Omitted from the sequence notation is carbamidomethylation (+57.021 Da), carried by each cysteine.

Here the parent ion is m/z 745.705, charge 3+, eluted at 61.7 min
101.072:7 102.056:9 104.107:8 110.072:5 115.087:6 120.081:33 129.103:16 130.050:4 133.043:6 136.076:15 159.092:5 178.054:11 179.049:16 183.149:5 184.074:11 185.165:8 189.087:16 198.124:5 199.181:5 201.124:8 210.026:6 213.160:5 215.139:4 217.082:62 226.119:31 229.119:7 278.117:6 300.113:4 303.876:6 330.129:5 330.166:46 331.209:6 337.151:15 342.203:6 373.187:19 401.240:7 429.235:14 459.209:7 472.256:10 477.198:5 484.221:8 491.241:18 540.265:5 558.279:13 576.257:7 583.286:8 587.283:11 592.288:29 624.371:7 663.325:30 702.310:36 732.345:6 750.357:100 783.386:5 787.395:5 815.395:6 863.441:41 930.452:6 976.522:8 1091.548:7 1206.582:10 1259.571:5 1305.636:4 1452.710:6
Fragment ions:
331.21  y(3) +RVG
491.24  y(4) +C
592.29  y(5) +T
663.33  y(6) +A
750.36  y(7) +S
863.44  y(8) +I
976.52  y(9) +I
1091.55  y(10) +D
1206.58  y(11) +D
1305.64  y(12) +V
1452.71  y(13) +F
217.08  b(2) +SE
330.17  b(3) +L
429.24  b(4) +V
558.28  b(5) +E
783.39  b(7) +PQ
930.45  b(8) +F
1259.57  b(11) +VDD
732.35  y(7)-18
540.27  b(5)-18
189.09  a(2)
401.24  a(4)
185.17  internal LV-28
198.12  internal PQ-28
201.12  internal IS
213.16  internal LV
226.12  internal PQ
229.12  internal VE
330.13  internal VDD
342.20  internal ELV
373.19  internal PQF
472.26  internal PQFV
477.20  internal FVDD
587.28  internal PQFVD
702.31  internal PQFVDD
101.07  immonium Q
102.06  immonium E
120.08  immonium F
133.04  immonium C(cam)
Best candidate: SELVEPQFVDDIISATCRVG (confident, 99%)
Modified residues: only the fixed ones
Molecular formula: C96H155N25O34S
Explained intensity: 77%
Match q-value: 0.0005
Residues the ladder does not order: S1-E2, P6-Q7, R18-G20

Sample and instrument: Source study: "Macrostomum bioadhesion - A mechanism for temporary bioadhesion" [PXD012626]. The sample derives from Macrostomum lignano. Sample details: strain: DV1; material: tail tissue; extract: deglycosylated. Digested with Lys-N. Fragmentation: HCD; instrument: Q Exactive.